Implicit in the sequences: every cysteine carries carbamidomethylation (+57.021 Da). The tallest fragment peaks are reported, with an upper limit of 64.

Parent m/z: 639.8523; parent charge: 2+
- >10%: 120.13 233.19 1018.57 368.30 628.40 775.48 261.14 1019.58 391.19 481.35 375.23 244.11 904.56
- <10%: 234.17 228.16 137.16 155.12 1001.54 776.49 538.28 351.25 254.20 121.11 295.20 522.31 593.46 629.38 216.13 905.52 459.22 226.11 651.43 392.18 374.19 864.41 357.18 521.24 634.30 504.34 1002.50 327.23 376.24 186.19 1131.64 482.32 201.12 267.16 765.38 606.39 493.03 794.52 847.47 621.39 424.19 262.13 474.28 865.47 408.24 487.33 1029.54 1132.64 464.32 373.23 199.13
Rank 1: FLNEFFLNVK(+8.01)
Match probability: 0.99
Not ruled out: none
Calculated mass: 1277.6900 Da
Precursor mass error: +0.1 ppm
Matched intensity: 57%
Backbone bonds with an ion: 9 of 9
Order taken from the database: none
Peak annotations:
* 155.12 = y1
* 254.20 = y2
* 368.30 = y3
* 481.35 = y4
* 628.40 = y5
* 775.48 = y6
* 904.56 = y7
* 1018.57 = y8
* 1131.64 = y9
* 261.14 = b2
* 375.23 = b3
* 504.34 = b4
* 651.43 = b5
* 137.16 = y1-H2O
* 351.25 = y3-NH3
* 464.32 = y4-NH3
* 1001.54 = y8-NH3
* 244.11 = b2-NH3
* 357.18 = b3-H2O
* 487.33 = b4-NH3
* 634.30 = b5-NH3
* 233.19 = a2
* 376.24 = b3 13C
* 482.32 = y4 13C
* 629.38 = y5 13C
* 776.49 = y6 13C
* 905.52 = y7 13C
* 1002.50 = y8-NH3 13C
* 1019.58 = y8 13C
* 1132.64 = y9 13C

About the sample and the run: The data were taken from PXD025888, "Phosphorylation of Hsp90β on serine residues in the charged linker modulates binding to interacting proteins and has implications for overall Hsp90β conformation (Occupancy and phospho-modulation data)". The origin of the sample is Homo sapiens. These spectra were measured on Orbitrap Fusion. Fragment tolerance: 0.5 m/z.